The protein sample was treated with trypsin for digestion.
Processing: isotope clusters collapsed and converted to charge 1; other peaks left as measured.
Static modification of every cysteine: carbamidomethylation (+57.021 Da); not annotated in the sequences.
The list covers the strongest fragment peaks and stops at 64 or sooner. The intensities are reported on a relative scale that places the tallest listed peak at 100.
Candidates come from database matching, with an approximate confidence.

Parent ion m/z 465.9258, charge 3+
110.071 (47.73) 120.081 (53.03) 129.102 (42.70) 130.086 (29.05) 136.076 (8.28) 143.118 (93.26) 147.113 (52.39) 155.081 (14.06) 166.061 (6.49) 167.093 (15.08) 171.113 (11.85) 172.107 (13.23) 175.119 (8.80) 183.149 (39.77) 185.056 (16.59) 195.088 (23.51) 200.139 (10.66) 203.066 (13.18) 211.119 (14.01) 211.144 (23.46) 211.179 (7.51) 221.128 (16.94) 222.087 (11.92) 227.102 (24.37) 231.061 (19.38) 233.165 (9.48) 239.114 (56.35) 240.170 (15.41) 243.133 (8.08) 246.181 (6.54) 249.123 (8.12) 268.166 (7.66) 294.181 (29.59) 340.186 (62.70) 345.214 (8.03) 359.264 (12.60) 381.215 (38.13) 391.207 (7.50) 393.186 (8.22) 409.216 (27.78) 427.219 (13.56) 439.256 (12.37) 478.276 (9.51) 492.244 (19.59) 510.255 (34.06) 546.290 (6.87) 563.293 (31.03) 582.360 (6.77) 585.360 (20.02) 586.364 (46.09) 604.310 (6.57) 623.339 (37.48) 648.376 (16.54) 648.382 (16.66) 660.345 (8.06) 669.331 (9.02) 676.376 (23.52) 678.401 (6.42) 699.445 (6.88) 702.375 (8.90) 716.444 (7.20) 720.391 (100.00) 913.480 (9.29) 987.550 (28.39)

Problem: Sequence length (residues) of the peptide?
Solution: 13 residues in total.

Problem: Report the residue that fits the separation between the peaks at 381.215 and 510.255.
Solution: Gap 129.040: glutamate (E), residue mass 129.043.

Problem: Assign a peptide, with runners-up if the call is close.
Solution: GITHPGIPLESFK
ID confidence: very high

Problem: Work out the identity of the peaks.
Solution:
  110.07 immonium H
  120.08 immonium F
  129.10 y1-H2O
  130.09 y1-NH3
  143.12 a2
  147.11 y1
  155.08 int(PG)
  171.11 b2
  183.15 int(IP-CO)
  211.12 int(TH-CO)
  211.14 int(IP)
  239.11 int(TH)
  243.13 int(LE)
  268.17 int(PGI)
  294.18 y2
  340.19 int(PLE)
  381.22 y3
  391.21 b4-H2O
  393.19 int(THPG)
  409.22 b4
  427.22 int(PLES)
  492.24 y4-H2O
  510.26 y4
  563.29 b6
  623.34 y5
  648.38 a7
  676.38 b7
  702.38 y6-H2O
  720.39 y6
  987.55 y9

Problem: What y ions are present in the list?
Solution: y1, y2, y3, y4, y5, y6 and y9.

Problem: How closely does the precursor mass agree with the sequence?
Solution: That is an error of -0.2 ppm, since the calculated m/z is 465.9259.